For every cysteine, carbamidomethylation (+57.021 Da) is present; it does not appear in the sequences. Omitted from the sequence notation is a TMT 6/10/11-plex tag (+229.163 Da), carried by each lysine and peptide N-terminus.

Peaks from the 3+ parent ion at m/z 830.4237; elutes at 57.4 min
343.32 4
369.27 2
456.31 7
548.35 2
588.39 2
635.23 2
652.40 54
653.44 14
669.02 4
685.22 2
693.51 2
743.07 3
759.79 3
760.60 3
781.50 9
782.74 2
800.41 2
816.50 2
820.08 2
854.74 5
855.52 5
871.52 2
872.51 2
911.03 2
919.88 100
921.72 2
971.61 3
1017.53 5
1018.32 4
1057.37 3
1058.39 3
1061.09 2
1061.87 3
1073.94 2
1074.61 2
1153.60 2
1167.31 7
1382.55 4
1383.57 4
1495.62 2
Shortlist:
#1 LLPVEPCDLTEGFDPSVPPR, carrying a sodium ion in place of a proton (+21.982 Da) at an undetermined site (toss-up, 40%)
Neutral mass: 2488.249 Da
Interpreted peaks:
m/z 369.27: y3 +PPR
m/z 652.40: y6 +PSV
m/z 971.61: y9 +GFD
m/z 669.02: y12++ +LTE(na)
m/z 854.74: y15++ +PCD
m/z 1017.53: y18++ +PVE
m/z 343.32: b1 +L
m/z 456.31: b2 +L
m/z 781.50: b5 +PVE
m/z 1153.60: b8 +PCD
m/z 1061.09: b17++
m/z 919.88: y16++ or b14++
m/z 653.44: y6 M+1

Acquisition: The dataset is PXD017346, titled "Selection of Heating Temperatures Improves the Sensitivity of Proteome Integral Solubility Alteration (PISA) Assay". Sample source (organism): Homo sapiens. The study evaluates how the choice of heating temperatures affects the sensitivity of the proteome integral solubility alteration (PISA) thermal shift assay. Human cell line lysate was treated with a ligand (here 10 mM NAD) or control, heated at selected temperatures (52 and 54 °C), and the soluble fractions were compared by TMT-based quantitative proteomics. Lysates reduced (TCEP), alkylated (iodoacetamide), SP3 on-bead Lys-C/trypsin digestion, TMT labelling, pooling, high-pH reversed-phase fractionation into 24 fractions; LC-MS/MS with FAIMS on Orbitrap Fusion. Experimental condition: material: cell line lysate. Protease used: trypsin. The measurements used Orbitrap Fusion as the mass spectrometer and CID for fragmentation. Fragment masses are of low resolution, good to about 0.5 m/z.